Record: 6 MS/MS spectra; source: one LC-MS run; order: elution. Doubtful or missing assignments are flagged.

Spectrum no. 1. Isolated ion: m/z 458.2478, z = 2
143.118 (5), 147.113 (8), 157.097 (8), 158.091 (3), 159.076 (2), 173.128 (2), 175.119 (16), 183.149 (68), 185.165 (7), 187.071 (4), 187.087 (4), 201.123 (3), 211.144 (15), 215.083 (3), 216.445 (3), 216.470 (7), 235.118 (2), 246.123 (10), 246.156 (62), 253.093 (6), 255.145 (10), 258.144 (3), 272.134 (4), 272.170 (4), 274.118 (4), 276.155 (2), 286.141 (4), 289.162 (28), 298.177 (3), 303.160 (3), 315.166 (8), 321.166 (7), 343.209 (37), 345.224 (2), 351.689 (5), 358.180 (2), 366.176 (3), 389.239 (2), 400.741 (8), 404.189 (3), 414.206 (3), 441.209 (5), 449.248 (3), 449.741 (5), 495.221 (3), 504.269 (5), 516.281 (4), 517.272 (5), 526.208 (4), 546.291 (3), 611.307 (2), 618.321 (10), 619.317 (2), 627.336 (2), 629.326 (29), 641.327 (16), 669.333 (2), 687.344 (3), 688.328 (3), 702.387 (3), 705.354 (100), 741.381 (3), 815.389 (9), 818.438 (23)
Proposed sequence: PISTLDNR
Posterior probability: 0.99
What each peak is: 175.119 is y1 +R; 289.162 is y2 +N; 404.189 is y3 +D; 517.272 is y4 +L; 618.321 is y5 +T; 705.354 is y6 +S; 818.438 is y7 +I; 211.144 is b2 +PI; 298.177 is b3 +S; 627.336 is b6 +TLD; 741.381 is b7 +N; 158.091 is y1-NH3; 272.134 is y2-NH3; 687.344 is y6-H2O; 688.328 is y6-NH3; 183.149 is a2; 449.248 is precursor-H2O(2+); 449.741 is precursor-NH3(2+); 173.128 is IS-CO internal; 201.123 is IS internal

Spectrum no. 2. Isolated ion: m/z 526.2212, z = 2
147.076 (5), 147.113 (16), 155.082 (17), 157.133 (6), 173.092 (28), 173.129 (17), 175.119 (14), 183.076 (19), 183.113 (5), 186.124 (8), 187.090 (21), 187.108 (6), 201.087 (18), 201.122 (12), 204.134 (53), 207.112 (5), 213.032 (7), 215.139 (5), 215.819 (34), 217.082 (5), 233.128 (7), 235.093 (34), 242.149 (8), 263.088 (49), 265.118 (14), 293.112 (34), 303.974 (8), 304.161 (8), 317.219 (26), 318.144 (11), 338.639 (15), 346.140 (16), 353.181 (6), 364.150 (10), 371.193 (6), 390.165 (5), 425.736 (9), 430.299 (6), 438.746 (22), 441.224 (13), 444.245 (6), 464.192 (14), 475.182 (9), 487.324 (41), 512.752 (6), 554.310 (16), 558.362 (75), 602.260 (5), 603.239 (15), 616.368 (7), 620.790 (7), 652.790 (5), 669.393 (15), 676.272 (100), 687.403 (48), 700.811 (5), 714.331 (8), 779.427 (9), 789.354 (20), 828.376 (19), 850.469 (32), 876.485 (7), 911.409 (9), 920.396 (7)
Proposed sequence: MMIPDC[+57.0215]Q[+0.9840]R
Posterior probability: 0.99
What each peak is: 175.119 is y1 +R; 304.161 is y2 +Q[+0.9840]; 464.192 is y3 +C[+57.0215]; 676.272 is y5 +PD; 338.639 is y5(2+); 789.354 is y6 +I; 920.396 is y7 +M; 263.088 is b2 +MM; 235.093 is a2

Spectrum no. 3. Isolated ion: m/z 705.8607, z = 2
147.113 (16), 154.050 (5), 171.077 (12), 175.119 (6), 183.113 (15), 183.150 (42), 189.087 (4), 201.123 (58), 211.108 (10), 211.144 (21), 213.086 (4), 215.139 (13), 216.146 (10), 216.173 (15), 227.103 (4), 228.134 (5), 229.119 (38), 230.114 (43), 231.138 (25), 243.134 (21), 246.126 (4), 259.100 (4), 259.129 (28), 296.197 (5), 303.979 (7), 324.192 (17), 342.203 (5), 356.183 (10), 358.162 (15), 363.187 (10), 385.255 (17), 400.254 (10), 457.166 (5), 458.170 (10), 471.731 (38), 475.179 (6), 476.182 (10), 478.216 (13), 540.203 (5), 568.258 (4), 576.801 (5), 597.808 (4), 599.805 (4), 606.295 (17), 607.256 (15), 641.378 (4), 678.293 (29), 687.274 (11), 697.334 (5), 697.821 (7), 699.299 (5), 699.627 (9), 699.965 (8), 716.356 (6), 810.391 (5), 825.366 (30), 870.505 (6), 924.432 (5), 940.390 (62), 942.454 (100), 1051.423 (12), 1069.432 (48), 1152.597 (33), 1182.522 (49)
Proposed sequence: DRTSSRATTASTR selected as M+1
Posterior probability: 0.20
Also possible: ASDHEGLLSDPLR selected as M+1 (0.10); none of these (0.70)
What each peak is (top candidate): 175.119 is y1 +R

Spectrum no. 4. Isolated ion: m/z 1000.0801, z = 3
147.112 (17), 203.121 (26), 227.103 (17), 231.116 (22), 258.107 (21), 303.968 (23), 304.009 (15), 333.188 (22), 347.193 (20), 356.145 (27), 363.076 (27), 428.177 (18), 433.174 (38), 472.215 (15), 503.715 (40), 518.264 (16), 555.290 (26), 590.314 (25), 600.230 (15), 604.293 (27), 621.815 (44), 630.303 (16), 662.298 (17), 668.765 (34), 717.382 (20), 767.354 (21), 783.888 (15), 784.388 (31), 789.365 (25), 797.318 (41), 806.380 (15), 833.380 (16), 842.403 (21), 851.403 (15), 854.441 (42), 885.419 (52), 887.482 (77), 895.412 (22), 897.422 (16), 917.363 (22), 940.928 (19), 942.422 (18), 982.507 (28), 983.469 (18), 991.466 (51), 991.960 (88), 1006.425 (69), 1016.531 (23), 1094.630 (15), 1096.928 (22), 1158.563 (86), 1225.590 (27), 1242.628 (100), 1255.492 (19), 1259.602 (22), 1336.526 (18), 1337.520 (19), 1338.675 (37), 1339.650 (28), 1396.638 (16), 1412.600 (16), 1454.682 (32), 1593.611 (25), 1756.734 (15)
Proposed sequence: GNIGFP[+15.9949]GFP[+15.9949]GDQGEP[+15.9949]GSP[+15.9949]GC[+57.0215]P[+15.9949]GPSGM[+15.9949]DGTR
Posterior probability: 0.30
Also possible: GNIGFP[+15.9949]GFP[+15.9949]GDQGEP[+15.9949]GSP[+15.9949]GC[+57.0215]P[+15.9949]GP[+15.9949]SGMDGTR (0.05); none of these (0.65)
What each peak is (top candidate): 333.188 is y3 +GTR; 1006.425 is y10; 503.715 is y10(2+); 1336.526 is y13 +P[+15.9949]GC[+57.0215]; 668.765 is y13(2+); 1593.611 is y16 +P[+15.9949]GS; 797.318 is y16(2+); 1096.928 is y22(2+); 1255.492 is y25(2+) +P[+15.9949]GF; 806.380 is b8; 942.422 is y10-CH4SO; 472.215 is b5-NH3; 1337.520 is y13 iso1

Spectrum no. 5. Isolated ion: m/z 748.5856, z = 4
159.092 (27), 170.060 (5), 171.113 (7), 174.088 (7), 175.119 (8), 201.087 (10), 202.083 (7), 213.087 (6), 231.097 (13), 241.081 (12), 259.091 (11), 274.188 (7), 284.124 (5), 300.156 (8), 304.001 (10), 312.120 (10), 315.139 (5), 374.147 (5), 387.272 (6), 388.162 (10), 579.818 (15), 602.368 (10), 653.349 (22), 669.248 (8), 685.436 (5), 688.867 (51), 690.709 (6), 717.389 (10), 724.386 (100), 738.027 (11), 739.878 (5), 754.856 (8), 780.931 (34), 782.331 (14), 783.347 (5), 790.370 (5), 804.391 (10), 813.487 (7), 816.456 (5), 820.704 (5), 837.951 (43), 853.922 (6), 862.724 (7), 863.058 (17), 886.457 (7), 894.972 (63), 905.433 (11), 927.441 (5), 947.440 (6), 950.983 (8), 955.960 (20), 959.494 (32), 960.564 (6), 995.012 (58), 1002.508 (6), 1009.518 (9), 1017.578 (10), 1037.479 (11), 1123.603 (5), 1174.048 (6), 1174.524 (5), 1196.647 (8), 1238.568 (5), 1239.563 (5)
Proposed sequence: NSWQEGDTYTCVVMHEALHNHYTQK
Posterior probability: 0.99
What each peak is: 790.370 is y6; 927.441 is y7 +H; 754.856 is y12(2+); 804.391 is y13(2+) +V; 853.922 is y14(2+) +V; 905.433 is y15(2+) +C; 955.960 is y16(2+) +T; 1037.479 is y17(2+) +Y; 1174.048 is y20(2+) +GDT; 1238.568 is y21(2+) +E; 202.083 is b2 +NS; 388.162 is b3 +W; 947.440 is y16-NH3(2+); 174.088 is a2; 159.092 is Imm-W

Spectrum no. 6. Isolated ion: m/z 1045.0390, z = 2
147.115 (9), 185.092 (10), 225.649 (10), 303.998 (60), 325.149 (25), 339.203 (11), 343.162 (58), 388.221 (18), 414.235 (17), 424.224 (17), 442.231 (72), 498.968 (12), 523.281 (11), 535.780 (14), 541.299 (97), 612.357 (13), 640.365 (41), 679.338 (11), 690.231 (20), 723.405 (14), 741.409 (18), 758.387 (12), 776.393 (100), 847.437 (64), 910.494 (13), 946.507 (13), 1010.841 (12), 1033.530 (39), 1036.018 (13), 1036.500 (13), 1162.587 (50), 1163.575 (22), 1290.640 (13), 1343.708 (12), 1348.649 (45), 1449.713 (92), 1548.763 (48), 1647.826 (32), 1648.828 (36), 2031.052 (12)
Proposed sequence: PSSAVVVTWESVAPYQGPSK
Posterior probability: 0.99
What each peak is: 147.115 is y1 +K; 388.221 is y4 +GPS; 679.338 is y6 +YQ; 776.393 is y7 +P; 847.437 is y8 +A; 946.507 is y9 +V; 1033.530 is y10 +S; 1162.587 is y11 +E; 1348.649 is y12 +W; 1449.713 is y13 +T; 1548.763 is y14 +V; 1647.826 is y15 +V; 185.092 is b2 +PS; 343.162 is b4 +SA; 442.231 is b5 +V; 541.299 is b6 +V; 640.365 is b7 +V; 741.409 is b8 +T; 758.387 is y7-H2O; 325.149 is b4-H2O; 424.224 is b5-H2O; 523.281 is b6-H2O; 723.405 is b8-H2O; 414.235 is a5; 1036.018 is precursor-H2O(2+); 1036.500 is precursor-NH3(2+); 1648.828 is y15 iso1

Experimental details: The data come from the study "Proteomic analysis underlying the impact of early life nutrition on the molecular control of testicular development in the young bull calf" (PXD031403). The material is from Bos taurus. The sample: material: testes parenchyma. Protein digestion was performed with trypsin. Mass spectrometer Q Exactive, fragmentation HCD.